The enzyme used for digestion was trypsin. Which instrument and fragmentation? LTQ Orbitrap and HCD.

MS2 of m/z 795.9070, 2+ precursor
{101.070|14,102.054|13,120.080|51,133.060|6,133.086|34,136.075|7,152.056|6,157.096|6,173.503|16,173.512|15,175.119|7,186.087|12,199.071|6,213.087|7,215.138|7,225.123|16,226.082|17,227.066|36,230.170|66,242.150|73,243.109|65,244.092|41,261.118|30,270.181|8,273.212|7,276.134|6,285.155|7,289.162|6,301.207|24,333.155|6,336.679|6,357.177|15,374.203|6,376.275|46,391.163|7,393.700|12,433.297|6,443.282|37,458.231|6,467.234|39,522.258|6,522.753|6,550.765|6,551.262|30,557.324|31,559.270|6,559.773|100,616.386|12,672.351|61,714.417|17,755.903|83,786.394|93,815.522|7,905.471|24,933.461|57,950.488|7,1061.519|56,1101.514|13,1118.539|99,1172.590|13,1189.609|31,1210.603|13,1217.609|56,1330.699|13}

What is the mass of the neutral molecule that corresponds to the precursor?
Multiplying (m/z − 1.00728) by 2 gives a neutral mass of 1589.799 Da.

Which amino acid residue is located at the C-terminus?
Residue: asparagine (N).

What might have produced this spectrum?
(+229.16)-GGVNDNFQGVLQN [near certain]

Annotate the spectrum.
* 101.070 = Imm-Q
* 120.080 = Imm-F
* 133.060 = y(1)
* 157.096 = internal GV
* 186.087 = internal QG
* 230.170 = whole tag
* 242.150 = internal LQ
* 243.109 = y(2)-H2O
* 244.092 = y(2)-NH3
* 261.118 = y(2)
* 270.181 = internal GVL
* 276.134 = internal FQ
* 285.155 = internal QGV
* 333.155 = internal FQG
* 357.177 = y(3)-NH3
* 374.203 = y(3)
* 443.282 = b(3)
* 557.324 = b(4)
* 672.351 = b(5)
* 786.394 = b(6)
* 905.471 = a(7)
* 933.461 = b(7)
* 1061.519 = b(8)
* 1101.514 = b(9)-NH3
* 1118.539 = b(9)
* 1189.609 = a(10)
* 1217.609 = b(10)
* 1330.699 = b(11)

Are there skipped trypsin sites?
Zero missed sites.

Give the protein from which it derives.
Thrombospondin-1 (THBS1, P07996), residues 202 to 214.